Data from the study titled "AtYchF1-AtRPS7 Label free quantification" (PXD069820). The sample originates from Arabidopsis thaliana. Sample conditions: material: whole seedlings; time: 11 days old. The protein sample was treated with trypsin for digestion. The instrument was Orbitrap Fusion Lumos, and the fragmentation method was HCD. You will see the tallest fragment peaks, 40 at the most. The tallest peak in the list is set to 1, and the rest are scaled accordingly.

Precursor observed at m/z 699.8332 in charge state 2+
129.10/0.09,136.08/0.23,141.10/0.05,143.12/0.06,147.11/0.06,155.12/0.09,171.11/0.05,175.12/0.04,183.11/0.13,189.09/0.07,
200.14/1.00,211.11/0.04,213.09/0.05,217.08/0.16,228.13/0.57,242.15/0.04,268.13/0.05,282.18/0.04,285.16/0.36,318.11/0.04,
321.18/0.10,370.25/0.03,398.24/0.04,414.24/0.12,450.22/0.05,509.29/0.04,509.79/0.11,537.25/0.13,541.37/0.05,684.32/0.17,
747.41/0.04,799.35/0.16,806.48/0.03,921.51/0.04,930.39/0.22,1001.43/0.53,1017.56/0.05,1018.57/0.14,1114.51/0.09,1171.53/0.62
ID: NIGIAMDFSESSK
Confidence in the match: 99%
Molecular formula: C59H95N15O22S; Matched intensity: 79%; Bond coverage: 10 of 12; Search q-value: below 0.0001; Measured neutral mass: 1397.652 Da; Order taken from the database: N1-I2
Labelled peaks:
129.10/0.09 <y1-H2O>,136.08/0.23 <n/a>,141.10/0.05 <n/a>,143.12/0.06 <internal IG-CO>,147.11/0.06 <y1>,155.12/0.09 <n/a>,171.11/0.05 <internal IG>,175.12/0.04 <n/a>,183.11/0.13 <n/a>,189.09/0.07 <internal SE-CO>,
200.14/1.00 <a2>,211.11/0.04 <b2-NH3>,213.09/0.05 <n/a>,217.08/0.16 <internal SE>,228.13/0.57 <b2>,242.15/0.04 <internal GIA>,268.13/0.05 <b3-NH3>,282.18/0.04 <n/a>,285.16/0.36 <b3>,318.11/0.04 <internal AMD>,
321.18/0.10 <y3>,370.25/0.03 <a4>,398.24/0.04 <b4>,414.24/0.12 <n/a>,450.22/0.05 <y4>,509.29/0.04 <n/a>,509.79/0.11 <n/a>,537.25/0.13 <y5>,541.37/0.05 <n/a>,684.32/0.17 <y6>,
747.41/0.04 <n/a>,799.35/0.16 <y7>,806.48/0.03 <n/a>,921.51/0.04 <n/a>,930.39/0.22 <y8>,1001.43/0.53 <y9>,1017.56/0.05 <n/a>,1018.57/0.14 <n/a>,1114.51/0.09 <y10>,1171.53/0.62 <y11>